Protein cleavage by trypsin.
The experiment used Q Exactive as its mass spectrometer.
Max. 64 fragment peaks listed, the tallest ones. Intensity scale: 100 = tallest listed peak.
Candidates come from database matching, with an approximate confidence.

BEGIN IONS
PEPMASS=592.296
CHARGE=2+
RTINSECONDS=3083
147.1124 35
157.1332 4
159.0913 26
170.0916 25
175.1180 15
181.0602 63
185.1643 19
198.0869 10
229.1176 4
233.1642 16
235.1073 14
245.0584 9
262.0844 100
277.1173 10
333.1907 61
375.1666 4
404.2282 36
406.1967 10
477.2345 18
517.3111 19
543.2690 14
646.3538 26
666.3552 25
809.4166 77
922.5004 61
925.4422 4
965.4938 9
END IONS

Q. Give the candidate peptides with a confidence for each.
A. NM[+15.9949]LYEIAWK (confidence 99%)

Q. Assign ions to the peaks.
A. b(2) at 262.0844 | y(6) at 809.4166 | y(7) at 922.5004 | y(2) at 333.1907 | y(3) at 404.2282 | y(1) at 147.1124 | y(5) at 646.3538 | W immonium at 159.0913 | y(4) at 517.3111 | internal YEIA at 477.2345 | internal LYE at 406.1967 | b(2)-CH4SO at 198.0869 | b(2)-NH3 at 245.0584 | b(3) at 375.1666